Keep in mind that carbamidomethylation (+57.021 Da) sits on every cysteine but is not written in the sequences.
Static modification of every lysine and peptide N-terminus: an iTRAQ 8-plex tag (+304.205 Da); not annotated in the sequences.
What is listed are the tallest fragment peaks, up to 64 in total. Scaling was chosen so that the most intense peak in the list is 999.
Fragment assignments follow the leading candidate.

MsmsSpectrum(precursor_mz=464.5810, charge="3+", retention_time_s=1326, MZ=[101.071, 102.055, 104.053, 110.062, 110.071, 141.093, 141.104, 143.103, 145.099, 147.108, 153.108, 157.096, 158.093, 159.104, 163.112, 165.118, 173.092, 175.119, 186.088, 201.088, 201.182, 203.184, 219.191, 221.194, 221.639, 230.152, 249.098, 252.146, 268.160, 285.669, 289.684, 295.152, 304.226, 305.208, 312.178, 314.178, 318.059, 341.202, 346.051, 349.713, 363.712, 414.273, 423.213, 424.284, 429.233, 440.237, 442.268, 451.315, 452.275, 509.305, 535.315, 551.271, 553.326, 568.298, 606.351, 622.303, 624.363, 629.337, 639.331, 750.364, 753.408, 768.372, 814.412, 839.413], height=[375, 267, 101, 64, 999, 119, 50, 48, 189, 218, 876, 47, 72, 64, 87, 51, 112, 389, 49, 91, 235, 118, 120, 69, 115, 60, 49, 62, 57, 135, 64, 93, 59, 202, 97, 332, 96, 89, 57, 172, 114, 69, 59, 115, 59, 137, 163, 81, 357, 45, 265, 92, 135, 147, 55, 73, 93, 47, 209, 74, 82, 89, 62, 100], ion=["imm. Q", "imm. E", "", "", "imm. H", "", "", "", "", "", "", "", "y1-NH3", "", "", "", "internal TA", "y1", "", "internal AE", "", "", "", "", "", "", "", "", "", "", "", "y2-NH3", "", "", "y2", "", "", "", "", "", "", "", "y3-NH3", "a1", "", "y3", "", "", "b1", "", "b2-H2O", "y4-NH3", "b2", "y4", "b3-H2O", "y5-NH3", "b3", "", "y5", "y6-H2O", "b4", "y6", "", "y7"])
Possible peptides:
  FTAEAQQHR (high)
Modifications: only the fixed ones
Molecular formula: C53[13C]7H94N19[15N]O18
Cleavages seen: 8 of 8
Species: Capra hircus
Precursor neutral mass: 1390.721 Da
Order taken from the database: none

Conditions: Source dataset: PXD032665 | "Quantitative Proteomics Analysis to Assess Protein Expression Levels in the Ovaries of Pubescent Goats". Organism of origin: Capra hircus. Sample conditions: strain: Anhui white goat; material: ovary; itraq mix: prepubertal and pubertal ovaries. The digest was prepared with trypsin. Acquisition was done on Q Exactive HF.